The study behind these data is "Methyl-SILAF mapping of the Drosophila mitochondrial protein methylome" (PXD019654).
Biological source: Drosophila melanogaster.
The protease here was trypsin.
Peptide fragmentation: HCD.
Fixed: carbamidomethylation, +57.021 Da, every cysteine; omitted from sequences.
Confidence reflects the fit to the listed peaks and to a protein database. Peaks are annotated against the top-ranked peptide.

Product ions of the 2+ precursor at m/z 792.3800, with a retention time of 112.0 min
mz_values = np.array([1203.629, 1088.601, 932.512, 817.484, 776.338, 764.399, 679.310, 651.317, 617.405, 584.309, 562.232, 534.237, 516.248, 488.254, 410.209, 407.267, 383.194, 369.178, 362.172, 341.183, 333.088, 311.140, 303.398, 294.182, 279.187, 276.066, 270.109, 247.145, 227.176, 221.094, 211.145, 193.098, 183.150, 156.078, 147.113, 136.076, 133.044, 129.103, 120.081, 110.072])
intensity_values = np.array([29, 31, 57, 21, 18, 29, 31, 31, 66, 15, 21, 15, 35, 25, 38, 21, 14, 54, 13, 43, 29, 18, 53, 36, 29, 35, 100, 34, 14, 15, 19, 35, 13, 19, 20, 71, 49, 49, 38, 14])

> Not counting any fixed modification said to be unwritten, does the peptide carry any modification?
Nope.

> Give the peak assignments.
y1+ +K at 147.113, y2+ +F at 294.182, y3+ +I at 407.267, y5+ +PL at 617.405, y7+ +AE at 817.484, y8+ +D at 932.512, y10+ +GV at 1088.601, y11+ +D at 1203.629, b2+ +GY at 221.094, y1-H2O+ at 129.103, a2+ at 193.098, internal CDG at 333.088, immonium F at 120.081, immonium C(cam) at 133.044, immonium Y at 136.076

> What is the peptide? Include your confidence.
- GYCDGVDAEPLIFK	99%

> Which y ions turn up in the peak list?
y1, y2, y3, y5, y7, y8, y10 and y11.

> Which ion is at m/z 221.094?
The peak at m/z 221.094 comes from b2+, that is, the first 2 residues (GY), charge 1+.

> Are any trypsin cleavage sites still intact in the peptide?
It has none.

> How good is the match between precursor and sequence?
The calculated value is m/z 792.3741, and the resulting error is +7.4 ppm.